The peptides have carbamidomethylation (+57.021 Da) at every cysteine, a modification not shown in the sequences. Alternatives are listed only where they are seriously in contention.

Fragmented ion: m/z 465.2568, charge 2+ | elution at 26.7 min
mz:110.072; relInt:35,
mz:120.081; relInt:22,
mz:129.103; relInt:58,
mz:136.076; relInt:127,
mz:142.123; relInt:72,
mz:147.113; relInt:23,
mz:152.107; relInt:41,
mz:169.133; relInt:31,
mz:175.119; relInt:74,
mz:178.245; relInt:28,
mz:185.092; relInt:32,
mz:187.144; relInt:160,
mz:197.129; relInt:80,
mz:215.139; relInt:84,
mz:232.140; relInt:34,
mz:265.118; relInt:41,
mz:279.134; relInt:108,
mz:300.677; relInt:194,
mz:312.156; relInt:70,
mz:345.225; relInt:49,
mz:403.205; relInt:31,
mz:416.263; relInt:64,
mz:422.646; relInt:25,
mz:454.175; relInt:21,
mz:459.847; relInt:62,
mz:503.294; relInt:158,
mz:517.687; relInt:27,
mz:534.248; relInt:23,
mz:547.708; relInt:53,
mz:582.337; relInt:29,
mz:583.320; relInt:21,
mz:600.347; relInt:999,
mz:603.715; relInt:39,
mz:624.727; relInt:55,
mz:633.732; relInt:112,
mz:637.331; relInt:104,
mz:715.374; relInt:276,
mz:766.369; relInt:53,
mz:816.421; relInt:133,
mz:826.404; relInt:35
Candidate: LTDPSAIGR (secure, 99%)
PTMs: none
Calculated mass: 928.4978 Da
Share of listed intensity explained: 67%
Measured neutral mass: 928.499 Da
Order not shown by the fragments: none
Interpreted peaks:
175.119 y1
185.092 int. PS
187.144 a2
197.129 b2-H2O
215.139 b2
232.140 y2
300.677 y6(2+)
312.156 b3-H2O
345.225 y3
416.263 y4
503.294 y5
582.337 y6-H2O
583.320 y6-NH3
600.347 y6
715.374 y7
816.421 y8

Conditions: The sample derives from Moorella thermoacetica ATCC 39073. The sample: strain: ATCC 39073. The proteins had been digested by trypsin. Spectra were acquired by HCD fragmentation; the instrument was Orbitrap Fusion Lumos.